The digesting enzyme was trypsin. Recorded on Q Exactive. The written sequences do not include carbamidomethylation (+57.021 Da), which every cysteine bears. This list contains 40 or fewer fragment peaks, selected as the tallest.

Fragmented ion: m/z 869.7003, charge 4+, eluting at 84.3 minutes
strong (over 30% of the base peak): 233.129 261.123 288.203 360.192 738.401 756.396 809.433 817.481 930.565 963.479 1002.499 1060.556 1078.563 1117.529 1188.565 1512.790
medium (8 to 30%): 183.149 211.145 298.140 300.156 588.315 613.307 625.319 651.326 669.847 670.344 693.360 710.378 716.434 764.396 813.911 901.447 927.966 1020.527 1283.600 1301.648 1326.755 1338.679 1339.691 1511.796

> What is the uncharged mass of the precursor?
Applying (m/z − 1.00728) × 4 yields 3474.772 Da.

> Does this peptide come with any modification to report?
No modification to report.

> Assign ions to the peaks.
183.149 -> int. PL-CO | 211.145 -> int. PL | 233.129 -> int. PY-CO | 261.123 -> int. PY | 288.203 -> y2+ | 300.156 -> int. IAD | 360.192 -> int. PYV | 588.315 -> b11++ | 613.307 -> b5+ | 651.326 -> y11++ | 669.847 -> b12++ | 670.344 -> b12++ iso1 | 693.360 -> y5+ | 756.396 -> y13++ | 764.396 -> y6+ | 809.433 -> b7+ | 813.911 -> y14++ | 901.447 -> y7+ | 927.966 -> y16++ | 963.479 -> y17++ | 1002.499 -> y8+ | 1020.527 -> b28+++ | 1060.556 -> b10-H2O+ | 1078.563 -> b10+ | 1117.529 -> y9+ | 1188.565 -> y10+ | 1301.648 -> y11+ | 1338.679 -> b12+ | 1339.691 -> b12+ iso1 | 1511.796 -> y13+ | 1512.790 -> y13+ iso1

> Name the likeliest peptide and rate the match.
#1 FVQTHPVPATPYVIADIDPLLADTHAFEELR [99%]

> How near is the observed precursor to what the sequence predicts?
Calculated m/z: 869.7029; error: -2.9 ppm.

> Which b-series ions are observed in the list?
b5, b7, b10, b11, b12 and b28.

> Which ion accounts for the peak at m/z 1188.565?
Peak m/z 1188.565 -> y10+: the last 10 residues (ADTHAFEELR), charge 1+.

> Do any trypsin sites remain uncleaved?
Zero missed sites.